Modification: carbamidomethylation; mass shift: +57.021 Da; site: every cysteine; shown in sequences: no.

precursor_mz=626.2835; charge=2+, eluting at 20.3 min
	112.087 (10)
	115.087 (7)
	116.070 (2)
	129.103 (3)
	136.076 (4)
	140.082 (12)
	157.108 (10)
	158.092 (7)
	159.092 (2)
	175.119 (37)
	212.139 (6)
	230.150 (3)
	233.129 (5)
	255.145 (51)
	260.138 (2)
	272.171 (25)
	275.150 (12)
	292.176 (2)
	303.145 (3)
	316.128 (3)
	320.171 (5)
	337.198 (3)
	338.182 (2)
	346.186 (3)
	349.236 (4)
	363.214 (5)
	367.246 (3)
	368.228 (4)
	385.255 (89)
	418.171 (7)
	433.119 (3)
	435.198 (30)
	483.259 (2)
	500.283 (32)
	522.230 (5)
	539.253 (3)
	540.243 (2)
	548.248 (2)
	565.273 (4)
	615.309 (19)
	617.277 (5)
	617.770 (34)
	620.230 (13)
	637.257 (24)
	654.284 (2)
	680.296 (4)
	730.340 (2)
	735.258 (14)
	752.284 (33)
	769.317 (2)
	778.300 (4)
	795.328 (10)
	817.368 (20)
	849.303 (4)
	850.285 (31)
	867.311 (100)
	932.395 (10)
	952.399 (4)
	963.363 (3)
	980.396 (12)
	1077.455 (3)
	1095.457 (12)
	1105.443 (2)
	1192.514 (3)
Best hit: RYDSDDDLPR
P(correct): 99%
Mods: none | Elemental formula: C51H78N16O21 | Mass error: -0.2 ppm | Share of listed intensity explained: 86% | Neutral mass: 1250.552 Da | Residues whose order the peaks leave open: none
Peak assignments: b7 (867.311), y3 (385.255), y2-NH3 (255.145), y1 (175.119), prec-NH3^2 (617.770), b6 (752.284), y4 (500.283), b7-NH3 (850.285), b3 (435.198), y2 (272.171), b5 (637.257), y7 (817.368), y5 (615.309), b6-NH3 (735.258), b5-NH3 (620.230), b8 (980.396), y9 (1095.457), y1-H2O (157.108), y8 (932.395), imm R-NH3 (112.087), y1-NH3 (158.092), b3-NH3 (418.171), prec-H2O^2 (617.277), b2 (320.171), b4 (522.230), y3-NH3 (368.228), a8 (952.399), b7-H2O (849.303), imm Y (136.076), b2-NH3 (303.145), DSDD internal (433.119), b9 (1077.455), b8-NH3 (963.363), y3-H2O (367.246), a2 (292.176), y4-NH3 (483.259), y6 (730.340)

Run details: Recorded for this sample: run type: standard. Note that fragmentation was by HCD. Sample: chemically synthesised peptides.